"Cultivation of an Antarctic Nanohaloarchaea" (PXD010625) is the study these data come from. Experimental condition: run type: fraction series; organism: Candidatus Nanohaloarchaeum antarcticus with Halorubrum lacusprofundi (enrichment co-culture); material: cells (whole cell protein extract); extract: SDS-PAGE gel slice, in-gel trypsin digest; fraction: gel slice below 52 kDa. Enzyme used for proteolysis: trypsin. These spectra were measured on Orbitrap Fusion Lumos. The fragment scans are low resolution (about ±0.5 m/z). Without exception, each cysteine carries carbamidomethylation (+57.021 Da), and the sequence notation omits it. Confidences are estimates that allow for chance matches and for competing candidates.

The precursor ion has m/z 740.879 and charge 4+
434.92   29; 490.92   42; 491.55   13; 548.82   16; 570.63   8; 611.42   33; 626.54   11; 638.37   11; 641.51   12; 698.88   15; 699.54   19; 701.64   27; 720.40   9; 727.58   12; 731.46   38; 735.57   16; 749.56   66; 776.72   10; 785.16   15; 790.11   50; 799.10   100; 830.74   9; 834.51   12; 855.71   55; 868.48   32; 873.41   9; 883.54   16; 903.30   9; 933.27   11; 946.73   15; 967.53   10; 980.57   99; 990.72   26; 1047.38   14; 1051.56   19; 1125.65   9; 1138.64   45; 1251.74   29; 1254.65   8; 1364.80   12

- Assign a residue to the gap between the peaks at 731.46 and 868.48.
  Subtraction gives 137.02, which matches the residue mass of histidine (H) (137.06).

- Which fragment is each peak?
  799.10 is b16^2 | 980.57 is y9 | 749.56 is b15^2 | 855.71 is b17^2 | 790.11 is b16-18^2 | 1138.64 is y11 | 490.92 is y9^2 | 731.46 is b7 | 868.48 is b8 | 1251.74 is y12 | 434.92 is b8^2 | 990.72 is y20^2 | 1051.56 is y10 | 548.82 is b10^2 | 883.54 is y8 | 946.73 is b19-18^2 | 698.88 is b14^2 | 1047.38 is y21^2 | 491.55 is b9^2 | 641.51 is b13^2 | 1364.80 is y13 | 933.27 is y19^2 | 626.54 is y12^2 | 830.74 is b25^3

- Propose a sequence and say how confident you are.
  {"TREDASAHLDGGADTVIISAPPKGEEPVK": "99%"}

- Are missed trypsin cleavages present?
  2 (after R2 and K23).